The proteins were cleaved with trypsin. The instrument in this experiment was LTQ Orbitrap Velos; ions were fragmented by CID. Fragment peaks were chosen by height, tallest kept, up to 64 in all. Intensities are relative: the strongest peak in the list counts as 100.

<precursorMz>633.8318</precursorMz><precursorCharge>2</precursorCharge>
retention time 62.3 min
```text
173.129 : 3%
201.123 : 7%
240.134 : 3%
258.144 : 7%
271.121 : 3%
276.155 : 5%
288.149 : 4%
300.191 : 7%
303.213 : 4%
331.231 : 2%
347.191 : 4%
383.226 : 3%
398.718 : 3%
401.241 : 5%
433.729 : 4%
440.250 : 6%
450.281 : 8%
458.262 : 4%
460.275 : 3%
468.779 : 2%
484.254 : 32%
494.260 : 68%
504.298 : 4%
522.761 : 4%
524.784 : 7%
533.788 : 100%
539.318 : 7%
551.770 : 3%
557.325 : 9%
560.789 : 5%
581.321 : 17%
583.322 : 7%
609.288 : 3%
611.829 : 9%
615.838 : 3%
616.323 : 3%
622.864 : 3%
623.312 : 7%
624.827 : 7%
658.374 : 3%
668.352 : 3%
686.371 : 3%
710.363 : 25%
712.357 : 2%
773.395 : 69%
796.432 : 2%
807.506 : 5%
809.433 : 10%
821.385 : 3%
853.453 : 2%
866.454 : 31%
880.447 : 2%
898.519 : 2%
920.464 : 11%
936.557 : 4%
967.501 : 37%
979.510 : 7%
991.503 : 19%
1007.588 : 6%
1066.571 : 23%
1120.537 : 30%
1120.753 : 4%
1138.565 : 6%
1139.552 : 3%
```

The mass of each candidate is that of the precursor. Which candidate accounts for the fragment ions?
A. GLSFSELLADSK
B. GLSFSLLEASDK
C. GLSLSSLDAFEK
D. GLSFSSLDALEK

It's C: GLSLSSLDAFEK.

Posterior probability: 90%
Marked peaks:
mz,ion
240.134,b3-H2O
258.144,b3
276.155,y2
401.241,int(LSLS)
440.250,b5-H2O
458.262,b5
494.260,y4
609.288,y5
624.827,precursor-H2O^2+
658.374,b7
773.395,b8
991.503,b10
1120.537,b11